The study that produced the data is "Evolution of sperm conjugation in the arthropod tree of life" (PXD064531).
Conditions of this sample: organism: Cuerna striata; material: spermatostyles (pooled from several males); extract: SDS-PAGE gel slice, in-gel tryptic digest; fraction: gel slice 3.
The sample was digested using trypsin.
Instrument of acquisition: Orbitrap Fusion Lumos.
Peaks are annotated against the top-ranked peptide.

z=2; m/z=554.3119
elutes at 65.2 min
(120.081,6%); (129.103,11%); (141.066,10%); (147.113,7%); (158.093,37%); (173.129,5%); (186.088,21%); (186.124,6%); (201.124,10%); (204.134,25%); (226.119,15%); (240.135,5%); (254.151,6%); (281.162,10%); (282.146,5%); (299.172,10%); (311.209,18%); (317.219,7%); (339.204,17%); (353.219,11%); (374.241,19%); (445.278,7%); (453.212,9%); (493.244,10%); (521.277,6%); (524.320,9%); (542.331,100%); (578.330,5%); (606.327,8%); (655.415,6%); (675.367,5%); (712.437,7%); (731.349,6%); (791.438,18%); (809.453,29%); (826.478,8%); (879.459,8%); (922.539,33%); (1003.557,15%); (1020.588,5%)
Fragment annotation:
y1: 147.113
y2: 204.134
y3: 317.219
y4: 374.241
y5: 445.278
y6: 542.331
y7: 655.415
y8: 712.437
y9: 809.453
y10: 922.539
b2: 186.088
b3: 299.172
b5: 453.212
y1-H2O: 129.103
y2-H2O: 186.124
b3-H2O: 281.162
b3-NH3: 282.146
a2: 158.093
PAG internal: 226.119
GLPA internal: 339.204
Interpretation: NALN(-nh3)GLPAGIGK
Est. probability: 75%
Observed mass: 1106.609 Da